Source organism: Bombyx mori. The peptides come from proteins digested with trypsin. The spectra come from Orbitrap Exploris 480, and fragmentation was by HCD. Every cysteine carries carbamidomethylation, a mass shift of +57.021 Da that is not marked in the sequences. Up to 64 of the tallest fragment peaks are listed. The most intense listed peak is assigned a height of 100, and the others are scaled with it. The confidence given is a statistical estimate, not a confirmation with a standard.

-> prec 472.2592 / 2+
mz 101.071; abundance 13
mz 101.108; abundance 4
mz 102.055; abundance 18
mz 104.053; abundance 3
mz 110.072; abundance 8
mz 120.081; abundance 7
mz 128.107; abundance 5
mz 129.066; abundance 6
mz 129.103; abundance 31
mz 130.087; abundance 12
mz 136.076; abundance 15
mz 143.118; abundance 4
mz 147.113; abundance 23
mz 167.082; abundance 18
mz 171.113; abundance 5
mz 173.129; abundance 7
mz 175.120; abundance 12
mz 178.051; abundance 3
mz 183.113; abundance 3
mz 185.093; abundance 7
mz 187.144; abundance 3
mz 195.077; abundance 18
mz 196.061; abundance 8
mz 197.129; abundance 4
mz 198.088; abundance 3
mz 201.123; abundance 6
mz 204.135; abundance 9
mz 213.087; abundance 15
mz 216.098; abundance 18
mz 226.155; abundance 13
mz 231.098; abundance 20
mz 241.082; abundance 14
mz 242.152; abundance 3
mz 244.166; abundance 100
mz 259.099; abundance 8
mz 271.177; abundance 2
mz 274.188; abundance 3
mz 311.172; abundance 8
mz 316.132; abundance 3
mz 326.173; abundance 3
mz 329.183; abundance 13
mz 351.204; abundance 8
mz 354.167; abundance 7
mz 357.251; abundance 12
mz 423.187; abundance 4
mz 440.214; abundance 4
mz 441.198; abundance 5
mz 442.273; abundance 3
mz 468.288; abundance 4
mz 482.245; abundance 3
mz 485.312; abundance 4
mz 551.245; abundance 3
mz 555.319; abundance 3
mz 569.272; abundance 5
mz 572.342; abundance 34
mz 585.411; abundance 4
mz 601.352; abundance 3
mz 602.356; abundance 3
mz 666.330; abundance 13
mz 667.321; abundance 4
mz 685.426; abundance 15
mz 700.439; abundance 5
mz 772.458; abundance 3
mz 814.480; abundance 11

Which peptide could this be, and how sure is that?
#1 EELSQIPK, 0.99

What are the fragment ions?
[(101.071, "immonium Q"), (101.108, "immonium K"), (102.055, "a1"), (129.103, "y1-H2O"), (130.087, "y1-NH3"), (147.113, "y1"), (173.129, "int. LS-CO"), (183.113, "int. LS-H2O"), (198.088, "int. SQ-H2O"), (201.123, "int. LS"), (216.098, "int. SQ"), (226.155, "y2-H2O"), (231.098, "a2"), (241.082, "b2-H2O"), (242.152, "int. QI"), (244.166, "y2"), (311.172, "int. LSQ-H2O"), (329.183, "int. LSQ"), (354.167, "b3-H2O"), (357.251, "y3"), (441.198, "b4-H2O"), (468.288, "y4-NH3"), (485.312, "y4"), (555.319, "y5-NH3"), (572.342, "y5"), (685.426, "y6")]

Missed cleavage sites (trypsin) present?
None were missed.

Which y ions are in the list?
y1, y2, y3, y4, y5 and y6.

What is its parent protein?
Ornithine aminotransferase (101738901, A0A8R2ASW3), residues 326 to 333.